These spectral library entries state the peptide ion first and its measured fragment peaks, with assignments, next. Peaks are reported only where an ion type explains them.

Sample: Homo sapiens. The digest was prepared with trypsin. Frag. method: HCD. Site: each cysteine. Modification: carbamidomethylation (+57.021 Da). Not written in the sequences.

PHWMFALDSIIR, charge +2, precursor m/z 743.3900
110.072; I=25 "imm. H",
120.081; I=44 "imm. F",
159.092; I=8 "imm. W",
175.119; I=18 "y1",
201.123; I=3 "int. SI",
207.125; I=11 "a2",
235.119; I=100 "b2",
288.203; I=5 "y2",
296.151; I=6 "int. HW-CO",
324.146; I=8 "int. HW",
421.198; I=12 "b3",
488.318; I=20 "y4",
603.344; I=6 "y5",
694.858; I=10 "y11^2",
787.473; I=11 "y7",
934.538; I=23 "y8",
1065.576; I=39 "y9",
1234.622; I=3 "y10-NH3",
1251.654; I=60 "y10"
Confidence: high, 99%

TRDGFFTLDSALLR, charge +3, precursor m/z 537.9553
120.081; I=77 "imm. F",
175.119; I=19 "y1",
187.144; I=24 "int. TL-CO",
197.129; I=5 "int. TL-H2O",
201.124; I=6 "int. LD-CO",
215.139; I=11 "int. TL",
229.118; I=6 "int. LD",
288.202; I=10 "y2",
330.166; I=5 "int. TLD",
373.181; I=6 "b3",
401.286; I=19 "y3",
404.191; I=6 "b7-H2O^2",
413.200; I=9 "b7^2",
472.325; I=17 "y4",
549.280; I=9 "a5",
559.356; I=51 "y5",
577.274; I=29 "b5",
656.379; I=10 "y6-H2O",
674.384; I=100 "y6",
696.349; I=13 "a6",
724.343; I=34 "b6",
787.467; I=28 "y7",
797.389; I=7 "a7",
807.377; I=30 "b7-H2O",
825.389; I=30 "b7",
888.522; I=12 "y8"
Confidence: high, 99%